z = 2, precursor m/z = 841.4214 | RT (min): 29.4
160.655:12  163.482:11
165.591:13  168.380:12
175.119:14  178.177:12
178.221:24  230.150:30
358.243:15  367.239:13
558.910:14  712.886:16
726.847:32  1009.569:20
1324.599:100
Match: TKKPGISDVTDYSDR (prob. 60%)
Measured neutral mass: 1680.828 Da
Peak identities:
| m/z | ion |
|---|---|
| 175.119 | y(1) |
| 230.150 | b(2) |
| 358.243 | b(3) |
| 726.847 | y(13)++ |
| 1009.569 | b(10)-H2O |
| 1324.599 | y(12) |

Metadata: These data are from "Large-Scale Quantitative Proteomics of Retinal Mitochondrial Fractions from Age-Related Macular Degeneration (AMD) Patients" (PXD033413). The sample was taken from Homo sapiens. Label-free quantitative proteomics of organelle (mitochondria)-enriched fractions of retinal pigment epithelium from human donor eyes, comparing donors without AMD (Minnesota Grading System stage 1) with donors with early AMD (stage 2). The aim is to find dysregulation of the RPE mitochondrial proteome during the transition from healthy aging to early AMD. The sample: material: retinal pigment epithelium, organelle-enriched fraction; clinical group: no AMD (Minnesota Grading System stage 1). The protein sample was treated with trypsin for digestion. The spectra were recorded on Orbitrap Fusion Lumos.